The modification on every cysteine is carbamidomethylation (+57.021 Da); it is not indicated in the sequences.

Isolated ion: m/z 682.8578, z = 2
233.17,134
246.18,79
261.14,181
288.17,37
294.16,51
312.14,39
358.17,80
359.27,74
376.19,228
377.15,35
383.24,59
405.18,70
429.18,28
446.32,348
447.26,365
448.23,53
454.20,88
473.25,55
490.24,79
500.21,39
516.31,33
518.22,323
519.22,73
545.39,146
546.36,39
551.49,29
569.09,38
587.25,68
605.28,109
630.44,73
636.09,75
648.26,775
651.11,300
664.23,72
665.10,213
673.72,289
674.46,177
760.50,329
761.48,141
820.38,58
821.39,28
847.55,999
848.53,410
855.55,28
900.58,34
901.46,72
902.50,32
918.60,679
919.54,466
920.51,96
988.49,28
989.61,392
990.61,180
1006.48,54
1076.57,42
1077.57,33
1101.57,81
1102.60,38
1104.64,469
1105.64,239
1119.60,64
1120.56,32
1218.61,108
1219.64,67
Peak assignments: y2 at 246.18; y3 at 359.27; y4 at 446.32; y5 at 545.39; y7 at 760.50; y8 at 847.55; y9 at 918.60; y10 at 989.61; y11 at 1104.64; b2 at 261.14; b3 at 376.19; b4 at 447.26; b5 at 518.22; b6 at 605.28; b8 at 820.38; b10 at 1006.48; b11 at 1119.60; b12 at 1218.61; y9-H2O at 900.58; b3-H2O at 358.17; b4-H2O at 429.18; b5-H2O at 500.21; b6-H2O at 587.25; b10-H2O at 988.49; b11-H2O at 1101.57; a2 at 233.17; a5 at 490.24; precursor-H2O(2+) at 673.72; b3 13C at 377.15; b4 13C at 448.23; b5 13C at 519.22; y5 13C at 546.36; y7 13C at 761.48; b8 13C at 821.39; y8 13C at 848.53; y10 13C at 990.61; y11 13C at 1105.64; b11 13C at 1120.56; b12 13C at 1219.64
Top hit: M[+15.9949]LDAASSQVSIVK (0.99)
PTMs: oxidation on M1; Elemental formula: C57H101N15O21S; Monoisotopic mass: 1363.7017 Da; Intensity explained: 71%; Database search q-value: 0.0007; Species: Saccharomyces cerevisiae

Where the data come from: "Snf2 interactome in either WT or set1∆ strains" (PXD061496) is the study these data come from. Species: Saccharomyces cerevisiae. The study asks whether the histone H3K4 methyltransferase complex SET1C/COMPASS interacts with and methylates the SWI/SNF remodeler subunit Snf2 in vivo. GFP-tagged Snf2 was affinity-purified with GFP nanobodies from wild-type and set1 deletion yeast strains (three biological replicates each, plus untagged controls), and co-purifying proteins and modifications were identified by LC-MS/MS. Recorded for this sample: material: Snf2-GFP affinity purification; extract: GFP nanobody pull-down, in-gel trypsin digest. The digest was prepared with trypsin. The measurements were made on Orbitrap Fusion. Expect fragment mass errors of up to 0.5 m/z.